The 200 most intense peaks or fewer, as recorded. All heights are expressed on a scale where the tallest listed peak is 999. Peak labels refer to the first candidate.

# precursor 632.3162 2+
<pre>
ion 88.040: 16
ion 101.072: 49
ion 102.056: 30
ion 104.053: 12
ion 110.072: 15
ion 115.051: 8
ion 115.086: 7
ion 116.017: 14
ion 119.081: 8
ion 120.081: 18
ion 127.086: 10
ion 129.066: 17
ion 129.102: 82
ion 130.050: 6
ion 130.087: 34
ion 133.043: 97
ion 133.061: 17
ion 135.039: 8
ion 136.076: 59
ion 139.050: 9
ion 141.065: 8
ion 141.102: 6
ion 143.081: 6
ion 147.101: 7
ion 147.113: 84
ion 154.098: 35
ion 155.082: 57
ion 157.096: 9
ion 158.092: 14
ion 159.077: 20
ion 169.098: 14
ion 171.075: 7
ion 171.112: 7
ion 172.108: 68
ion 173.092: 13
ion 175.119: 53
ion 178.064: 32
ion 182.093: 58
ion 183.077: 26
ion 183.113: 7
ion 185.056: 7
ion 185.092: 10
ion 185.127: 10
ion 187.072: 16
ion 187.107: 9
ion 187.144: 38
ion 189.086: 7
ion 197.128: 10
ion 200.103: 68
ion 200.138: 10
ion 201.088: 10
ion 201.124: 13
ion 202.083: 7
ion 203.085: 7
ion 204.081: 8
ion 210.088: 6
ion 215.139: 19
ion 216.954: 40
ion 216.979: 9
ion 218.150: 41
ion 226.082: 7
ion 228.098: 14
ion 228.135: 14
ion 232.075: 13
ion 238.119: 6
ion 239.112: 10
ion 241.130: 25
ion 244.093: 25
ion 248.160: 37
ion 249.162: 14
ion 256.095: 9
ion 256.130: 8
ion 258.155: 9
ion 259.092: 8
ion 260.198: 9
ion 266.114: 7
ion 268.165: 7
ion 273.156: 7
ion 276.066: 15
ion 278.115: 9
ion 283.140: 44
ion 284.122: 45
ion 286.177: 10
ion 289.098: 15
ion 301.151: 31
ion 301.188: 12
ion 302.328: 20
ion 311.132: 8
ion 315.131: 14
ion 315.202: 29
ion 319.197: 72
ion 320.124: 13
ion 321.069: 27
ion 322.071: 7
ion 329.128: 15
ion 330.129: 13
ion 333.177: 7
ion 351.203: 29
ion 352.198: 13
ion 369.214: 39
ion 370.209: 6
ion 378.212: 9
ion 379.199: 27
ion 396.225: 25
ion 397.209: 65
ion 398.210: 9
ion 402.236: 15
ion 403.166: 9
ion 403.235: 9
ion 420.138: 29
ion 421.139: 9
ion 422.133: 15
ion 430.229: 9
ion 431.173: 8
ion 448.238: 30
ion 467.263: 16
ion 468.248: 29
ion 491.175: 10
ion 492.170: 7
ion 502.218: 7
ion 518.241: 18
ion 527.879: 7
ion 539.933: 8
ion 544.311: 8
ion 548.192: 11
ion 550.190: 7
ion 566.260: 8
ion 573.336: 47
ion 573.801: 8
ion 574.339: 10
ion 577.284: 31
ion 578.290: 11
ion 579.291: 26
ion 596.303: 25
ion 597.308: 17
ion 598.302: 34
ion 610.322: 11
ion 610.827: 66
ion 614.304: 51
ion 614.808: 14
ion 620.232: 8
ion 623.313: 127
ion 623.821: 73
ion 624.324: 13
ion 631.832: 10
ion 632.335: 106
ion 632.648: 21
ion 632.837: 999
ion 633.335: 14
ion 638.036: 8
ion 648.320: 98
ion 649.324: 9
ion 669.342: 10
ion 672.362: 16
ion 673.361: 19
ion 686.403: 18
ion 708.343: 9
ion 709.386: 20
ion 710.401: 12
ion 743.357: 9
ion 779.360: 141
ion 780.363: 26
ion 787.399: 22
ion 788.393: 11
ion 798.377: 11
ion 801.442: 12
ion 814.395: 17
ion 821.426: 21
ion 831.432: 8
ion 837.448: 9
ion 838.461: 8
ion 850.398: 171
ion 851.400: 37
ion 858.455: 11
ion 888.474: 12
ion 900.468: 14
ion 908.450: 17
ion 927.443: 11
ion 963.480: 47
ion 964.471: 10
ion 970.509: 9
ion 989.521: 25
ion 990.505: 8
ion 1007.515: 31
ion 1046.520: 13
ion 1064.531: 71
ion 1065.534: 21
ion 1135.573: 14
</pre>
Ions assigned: 147.113 (y(1)); 218.150 (y(2)); 319.197 (y(3)); 448.238 (y(4)); 577.284 (y(5)); 648.320 (y(6)); 779.360 (y(7)); 850.398 (y(8)); 963.480 (y(9)); 1064.531 (y(10)); 1135.573 (y(11)); 200.103 (b(2)); 301.151 (b(3)); 129.102 (y(1)-H2O); 130.087 (y(1)-NH3); 200.138 (y(2)-H2O); 201.124 (y(2)-NH3); 301.188 (y(3)-H2O); 430.229 (y(4)-H2O); 1046.520 (y(10)-H2O); 182.093 (b(2)-H2O); 183.077 (b(2)-NH3); 283.140 (b(3)-H2O); 284.122 (b(3)-NH3); 396.225 (b(4)-H2O); 397.209 (b(4)-NH3); 467.263 (b(5)-H2O); 468.248 (b(5)-NH3); 598.302 (b(6)-H2O); 669.342 (b(7)-H2O); 798.377 (b(8)-H2O); 101.072 (a(1)); 172.108 (a(2)); 273.156 (a(3)); 623.313 (prec-H2O²⁺); 155.082 (internal AT-H2O); 173.092 (internal AT); 185.127 (internal LA); 187.144 (internal TL-CO); 197.128 (internal TL-H2O); 201.088 (internal AE); 203.085 (internal AM); 215.139 (internal TL); 259.092 (internal EE); 268.165 (internal ATL-H2O); 286.177 (internal ATL); 330.129 (internal AEE); 403.166 (internal AMAE); 102.056 (E immonium); 104.053 (M immonium); 398.210 (b(4)-NH3 M+1); 578.290 (y(5) M+1); 649.324 (y(6) M+1); 780.363 (y(7) M+1); 851.400 (y(8) M+1); 1065.534 (y(10) M+1)
Best hit: QATLAMAEETAK (confidence 99%)
Modifications: none; Molecular formula: C52H90N14O20S; Calculated monoisotopic mass: 1262.6177 Da; Precursor mass error: +0.2 ppm; Matched intensity: 39%; Cleavages seen: 11 of 11; Residues the ladder does not order: none
Probable co-eluting peptide: DGTTSDIPISTR, charge 2, m/z 631.81; its peaks: 175.119 (y(1)); 573.336 (y(5)); 801.442 (y(7)); 888.474 (y(8)); 989.521 (y(9))

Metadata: The sample was prepared from Giardia duodenalis assemblage B. The digesting enzyme was trypsin. Tandem mass spectra were obtained on Q Exactive HF by means of HCD fragmentation.